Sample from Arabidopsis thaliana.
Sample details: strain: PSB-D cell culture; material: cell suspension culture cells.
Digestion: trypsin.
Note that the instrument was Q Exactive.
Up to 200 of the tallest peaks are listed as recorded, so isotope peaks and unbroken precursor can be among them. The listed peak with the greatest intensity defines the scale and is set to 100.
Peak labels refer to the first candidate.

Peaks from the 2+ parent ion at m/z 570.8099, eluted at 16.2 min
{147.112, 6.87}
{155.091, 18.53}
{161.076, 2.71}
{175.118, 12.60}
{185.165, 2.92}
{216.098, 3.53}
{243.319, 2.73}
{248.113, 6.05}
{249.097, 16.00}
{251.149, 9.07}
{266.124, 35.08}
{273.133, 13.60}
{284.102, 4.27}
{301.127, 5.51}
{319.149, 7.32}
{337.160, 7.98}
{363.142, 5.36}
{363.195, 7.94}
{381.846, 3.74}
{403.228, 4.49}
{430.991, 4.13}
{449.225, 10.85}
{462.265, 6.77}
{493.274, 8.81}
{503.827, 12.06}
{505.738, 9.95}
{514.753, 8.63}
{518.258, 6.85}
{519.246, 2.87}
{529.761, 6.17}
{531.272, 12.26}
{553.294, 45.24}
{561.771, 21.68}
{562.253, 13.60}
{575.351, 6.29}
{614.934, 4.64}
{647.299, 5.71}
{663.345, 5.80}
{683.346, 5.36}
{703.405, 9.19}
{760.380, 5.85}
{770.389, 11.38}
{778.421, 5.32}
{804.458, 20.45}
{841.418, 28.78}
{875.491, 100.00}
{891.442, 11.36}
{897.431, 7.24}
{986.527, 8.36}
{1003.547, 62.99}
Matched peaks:
  175.118 y1 +R
  363.195 y3 +ST
  462.265 y4 +V
  575.351 y5 +I
  703.405 y6 +Q
  804.458 y7 +T
  875.491 y8 +A
  1003.547 y9 +Q
  266.124 b2 +HQ
  337.160 b3 +A
  778.421 b7
  986.527 y9-NH3
  493.274 y9-H2O^2+
  248.113 b2-H2O
  249.097 b2-NH3
  319.149 b3-H2O
Leading candidate: HQATQIVSTR
Confidence: almost certain, 99%
Other candidates: none
Molecular formula: C47H81N17O16
Error: +0.5 ppm
Bonds covered: 8 of 9
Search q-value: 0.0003
Observed mass: 1139.605 Da